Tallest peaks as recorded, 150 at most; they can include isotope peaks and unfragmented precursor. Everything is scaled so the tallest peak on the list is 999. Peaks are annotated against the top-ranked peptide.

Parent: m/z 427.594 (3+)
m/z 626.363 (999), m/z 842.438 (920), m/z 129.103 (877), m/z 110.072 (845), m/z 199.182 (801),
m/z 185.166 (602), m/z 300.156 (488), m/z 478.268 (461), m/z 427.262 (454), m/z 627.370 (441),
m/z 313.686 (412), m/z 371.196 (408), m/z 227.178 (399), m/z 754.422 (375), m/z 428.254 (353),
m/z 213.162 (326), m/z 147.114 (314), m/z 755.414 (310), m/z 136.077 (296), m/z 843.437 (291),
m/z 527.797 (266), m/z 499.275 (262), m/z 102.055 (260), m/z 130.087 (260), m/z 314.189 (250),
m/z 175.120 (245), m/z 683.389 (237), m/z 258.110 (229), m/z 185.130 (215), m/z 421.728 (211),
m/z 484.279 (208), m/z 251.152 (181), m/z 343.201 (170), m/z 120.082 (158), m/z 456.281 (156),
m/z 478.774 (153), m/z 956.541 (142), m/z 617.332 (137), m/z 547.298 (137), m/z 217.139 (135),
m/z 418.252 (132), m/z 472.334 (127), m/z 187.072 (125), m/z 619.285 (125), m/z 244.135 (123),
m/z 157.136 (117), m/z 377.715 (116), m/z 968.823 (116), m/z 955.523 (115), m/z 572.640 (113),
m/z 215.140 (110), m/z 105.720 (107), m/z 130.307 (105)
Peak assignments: 102.06 imm(E), 175.12 y1, 199.18 a2, 227.18 b2, 313.69 y5++, 314.19 y5++ isotope, 421.73 y7++, 478.27 y8++, 478.77 y8++ isotope, 527.80 y9++, 626.36 y5, 627.37 y5 isotope, 755.41 y6, 842.44 y7, 843.44 y7 isotope, 955.52 y8
Best hit: LLVLSEPPKER
Reliability: 0.99
Mods: none
Theoretical neutral mass: 1279.7500 Da
Order taken from the database: P7-E10
Apparently also in the isolation window: IADALLNSGVADKVGHK (4+, m/z 427.74): 147.11 y1, 185.13 b2, 300.16 b3, 371.20 b4, 484.28 b5, 683.39 y6, 754.42 y7

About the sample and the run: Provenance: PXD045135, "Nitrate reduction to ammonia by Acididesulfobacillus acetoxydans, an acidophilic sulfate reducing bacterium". Sample: Acididesulfobacillus acetoxydans. Experimental condition: strain: DSM 29876; material: cells; medium: anoxic basal medium with glycerol and yeast extract; time: mid-exponential phase; treatment: nitrate as electron acceptor (20 mM nitrate). Enzymatic digestion was performed using trypsin. MS/MS on Orbitrap Exploris 480, fragmentation by HCD.